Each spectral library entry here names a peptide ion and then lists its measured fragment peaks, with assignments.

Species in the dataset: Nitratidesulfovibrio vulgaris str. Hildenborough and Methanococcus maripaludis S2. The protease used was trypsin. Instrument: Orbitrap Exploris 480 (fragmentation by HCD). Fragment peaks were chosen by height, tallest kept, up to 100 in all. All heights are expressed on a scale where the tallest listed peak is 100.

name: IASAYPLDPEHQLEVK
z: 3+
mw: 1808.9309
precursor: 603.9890
mz_values: [101.071, 110.072, 115.087, 120.081, 129.066, 129.103, 130.087, 136.076, 146.093, 147.113, 157.134, 159.077, 175.120, 183.150, 185.129, 187.090, 211.145, 212.104, 226.120, 230.114, 239.115, 240.098, 242.152, 246.182, 254.152, 257.126, 272.169, 273.176, 294.182, 311.135, 313.187, 322.141, 325.188, 326.172, 343.198, 361.201, 365.186, 371.193, 382.173, 393.182, 393.251, 394.254, 471.271, 489.236, 490.266, 492.320, 493.331, 493.766, 494.247, 495.779, 496.280, 500.253, 501.273, 501.778, 502.279, 511.302, 512.212, 513.300, 530.250, 547.781, 599.329, 610.296, 611.298, 612.289, 616.369, 621.364, 622.367, 652.848, 692.404, 693.404, 694.407, 709.369, 710.377, 734.377, 753.427, 763.437, 764.441, 765.443, 813.422, 833.423, 848.939, 849.430, 874.481, 875.481, 876.479, 891.495, 892.500, 893.503, 948.452, 979.525, 991.549, 1003.539, 1004.536, 1020.559, 1021.563, 1059.513, 1094.553, 1158.591, 1207.636, 1304.688]
intensity_values: [34.1, 4.6, 3.6, 9.7, 4.4, 20.1, 7.7, 36.4, 5.4, 20.5, 100.0, 5.0, 3.6, 9.0, 48.8, 5.6, 7.9, 12.3, 4.5, 3.9, 4.8, 13.5, 4.0, 11.0, 4.2, 10.7, 13.1, 4.0, 20.2, 10.4, 11.6, 5.1, 5.7, 29.6, 3.2, 3.2, 6.3, 5.6, 6.8, 3.2, 10.2, 11.0, 3.9, 7.1, 17.0, 8.1, 8.7, 7.7, 5.0, 8.9, 20.8, 3.5, 5.0, 24.1, 65.2, 4.1, 4.5, 3.2, 5.3, 9.4, 4.0, 3.2, 5.3, 4.7, 4.2, 6.1, 9.8, 84.7, 9.1, 21.9, 24.5, 4.7, 5.9, 26.1, 7.0, 10.9, 30.8, 41.3, 9.6, 5.6, 4.6, 5.0, 5.2, 11.5, 15.4, 4.5, 19.0, 35.7, 3.1, 47.2, 5.2, 10.5, 22.7, 8.6, 28.1, 8.4, 16.7, 4.7, 7.5, 25.5]
assignment: ["Imm-Q", "Imm-H", null, null, null, "y1-H2O", "y1-NH3", "Imm-Y", null, "y1", "a2", null, null, null, "b2", null, null, "int(ASA-H2O)", null, "int(ASA)", null, null, null, "y2", "b3-H2O", null, null, null, null, null, null, "int(SAY)", "b4-H2O", "int(PLD)", "b4", null, null, "int(QLE)", null, "int(ASAY)", null, null, null, "int(YPLD)", "y8^2", null, null, null, null, null, null, null, null, null, null, null, null, null, null, "y9^2", null, null, null, null, "y5", null, null, "y11^2", null, null, null, null, null, "y12^2", "y6", null, null, null, "y14^2", null, "y15^2", null, null, null, null, null, null, null, null, "y8", null, null, null, null, null, null, "y9", null, "y10", "y11"]
Conf.: 99%

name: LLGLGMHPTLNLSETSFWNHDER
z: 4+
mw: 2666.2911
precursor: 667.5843
mz_values: [102.054, 110.072, 120.081, 129.103, 136.075, 143.081, 143.117, 147.076, 159.092, 169.134, 171.112, 175.120, 187.144, 191.085, 199.158, 199.181, 211.180, 227.176, 228.134, 284.198, 294.145, 304.162, 326.126, 419.186, 420.176, 428.683, 468.239, 487.788, 496.234, 497.228, 502.222, 509.264, 517.772, 544.331, 545.739, 551.274, 552.280, 556.247, 596.262, 600.872, 601.994, 609.307, 629.856, 630.852, 641.872, 649.295, 658.865, 659.345, 664.369, 670.292, 671.283, 689.314, 694.986, 695.325, 701.838, 704.300, 710.841, 751.364, 757.674, 757.995, 768.913, 777.456, 795.379, 795.695, 807.410, 808.395, 808.712, 809.364, 814.388, 818.435, 846.399, 852.086, 852.408, 853.948, 856.371, 880.475, 880.949, 902.492, 905.467, 921.464, 962.559, 964.434, 964.951, 973.456, 1003.436, 1004.424, 1034.548, 1035.531, 1054.651, 1069.505, 1070.481, 1090.471, 1126.529, 1147.615, 1191.529, 1192.507, 1250.592, 1320.530, 1407.593, 1408.563]
intensity_values: [5.4, 12.0, 16.0, 15.1, 6.4, 5.1, 5.8, 7.7, 8.2, 4.1, 4.9, 10.1, 4.1, 5.1, 3.9, 100.0, 4.8, 31.6, 6.0, 9.6, 4.5, 32.1, 5.3, 7.4, 3.8, 5.3, 11.5, 8.5, 21.4, 5.2, 9.5, 4.6, 6.1, 4.6, 9.2, 4.3, 6.0, 10.8, 13.3, 93.8, 4.8, 7.7, 3.9, 4.2, 9.1, 7.7, 8.3, 4.1, 8.7, 24.4, 6.2, 4.9, 6.9, 9.7, 4.3, 8.5, 4.1, 4.4, 7.9, 9.0, 10.1, 10.9, 4.0, 6.5, 7.0, 8.7, 14.0, 8.8, 47.4, 4.2, 4.2, 13.4, 17.7, 4.6, 31.0, 8.1, 4.5, 9.7, 4.6, 14.0, 6.7, 6.2, 8.7, 35.7, 17.9, 5.4, 12.3, 6.1, 5.1, 8.8, 4.6, 19.5, 3.9, 4.4, 17.3, 9.9, 5.7, 6.9, 11.1, 5.8]
assignment: ["Imm-E", "Imm-H", "Imm-F", null, null, null, "int(LG-CO)", null, "Imm-W", null, "int(LG)", "y1", null, null, null, "a2", null, "b2", "int(LN)", "b3", null, "y2", "int(GMH)", "y3", "y6-NH3^2", "y6^2", null, null, null, null, "y7^2", null, null, null, "y8^2", null, null, "y4", "y9^2", null, null, null, null, "b12^2", null, "y16^3", null, null, null, "y5", null, null, "y17^3", "y17^3 iso1", null, "y11^2", null, null, "y19^3", null, null, null, "y20^3", null, null, null, null, "y13-NH3^2", "y21^3", null, null, "y22^3", null, null, "y6", null, null, "b9-H2O", null, null, null, "y16-H2O^2", "y16-NH3^2", "y16^2", "y7", null, null, null, null, null, null, "y8", null, "b11", "y9", null, null, null, "y11", null]
Conf.: 98%